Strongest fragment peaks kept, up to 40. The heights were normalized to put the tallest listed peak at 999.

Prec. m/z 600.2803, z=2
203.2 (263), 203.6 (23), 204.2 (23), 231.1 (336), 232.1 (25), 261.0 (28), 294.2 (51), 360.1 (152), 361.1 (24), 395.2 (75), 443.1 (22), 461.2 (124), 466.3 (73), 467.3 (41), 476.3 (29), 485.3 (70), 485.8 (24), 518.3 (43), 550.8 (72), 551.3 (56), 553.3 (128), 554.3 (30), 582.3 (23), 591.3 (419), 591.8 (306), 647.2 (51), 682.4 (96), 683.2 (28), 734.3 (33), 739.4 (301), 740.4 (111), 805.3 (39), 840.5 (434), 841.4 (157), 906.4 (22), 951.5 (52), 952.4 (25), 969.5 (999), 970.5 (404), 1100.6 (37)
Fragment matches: y(9) (969.5) | y(8) (840.5) | prec-H2O^2 (591.3) | y(9) 13C (970.5) | b(2) (231.1) | y(7) (739.4) | a(2) (203.2) | y(8) 13C (841.4) | b(3) (360.1) | y(5) (553.3) | b(4) (461.2) | y(7) 13C (740.4) | y(6) (682.4) | y(3) (395.2) | y(4) (466.3) | y(10)^2 (550.8) | y(9)^2 (485.3) | y(9)-H2O (951.5) | y(2) (294.2) | b(6) (647.2) | b(5) (518.3) | b(8) (805.3) | y(10) (1100.6) | b(7) (734.3) | y(5) 13C (554.3) | y(9)-H2O^2 (476.3) | y(6) 13C (683.2) | b(3) 13C (361.1) | b(9) (906.4) | b(4)-H2O (443.1)
Candidates, best first:
- VMETGESATFK | almost certain
Modified residues: none; Calculated monoisotopic mass: 1198.5540 Da; Mass error: -6.6 ppm; Explained intensity: 89%; Backbone bonds with an ion: 9 of 10; Taxon: Prymnesium parvum

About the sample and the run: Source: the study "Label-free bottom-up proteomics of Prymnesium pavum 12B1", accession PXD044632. The sample was sourced from Prymnesium parvum. Experimental condition: strain: 12B1; material: lyophilized cell pellet; extract: tryptic peptides (urea/SDS lysate). Proteins were digested with trypsin. The fragmentation method was CID, and the measurements were made on Orbitrap Fusion. The fragment scans are low resolution (about ±0.5 m/z).